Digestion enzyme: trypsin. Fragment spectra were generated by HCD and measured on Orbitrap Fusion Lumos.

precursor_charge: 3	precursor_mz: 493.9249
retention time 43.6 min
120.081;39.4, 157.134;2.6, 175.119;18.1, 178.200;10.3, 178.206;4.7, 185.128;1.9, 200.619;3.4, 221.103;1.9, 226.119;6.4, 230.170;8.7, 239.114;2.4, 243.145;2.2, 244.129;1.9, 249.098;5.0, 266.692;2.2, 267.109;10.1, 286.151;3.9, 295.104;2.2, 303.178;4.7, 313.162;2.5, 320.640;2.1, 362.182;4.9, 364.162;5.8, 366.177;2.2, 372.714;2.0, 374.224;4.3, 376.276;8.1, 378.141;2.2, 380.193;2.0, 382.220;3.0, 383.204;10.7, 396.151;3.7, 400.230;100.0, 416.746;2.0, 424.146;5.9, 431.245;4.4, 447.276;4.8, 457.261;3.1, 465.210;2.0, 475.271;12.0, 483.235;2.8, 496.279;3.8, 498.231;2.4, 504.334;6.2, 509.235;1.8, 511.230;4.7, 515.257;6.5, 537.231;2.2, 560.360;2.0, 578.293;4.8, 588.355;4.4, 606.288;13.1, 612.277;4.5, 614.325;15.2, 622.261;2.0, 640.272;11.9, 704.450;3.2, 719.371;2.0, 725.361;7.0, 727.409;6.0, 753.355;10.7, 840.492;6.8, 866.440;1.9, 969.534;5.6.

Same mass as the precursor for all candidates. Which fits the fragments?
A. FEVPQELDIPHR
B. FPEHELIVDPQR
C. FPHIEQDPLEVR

Answer: B

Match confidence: almost certain
Matched peaks:
120.081 imm. F
175.119 y1
200.619 y3++
226.119 PQ internal
239.114 EH-CO internal
249.098 EH-H2O internal
267.109 EH internal
286.151 y2-NH3
303.178 y2
320.640 b5++
362.182 HEL-H2O internal
364.162 PEH internal
378.141 EHE-H2O internal
380.193 HEL internal
382.220 y3-H2O
383.204 y3-NH3
396.151 EHE internal
400.230 y3
483.235 a4
498.231 y4-NH3
509.235 EHEL internal
511.230 b4
515.257 y4
606.288 PEHEL internal
612.277 a5
614.325 y5
622.261 b5-H2O
640.272 b5
719.371 PEHELI internal
725.361 a6
727.409 y6
753.355 b6
840.492 y7
866.440 b7
969.534 y8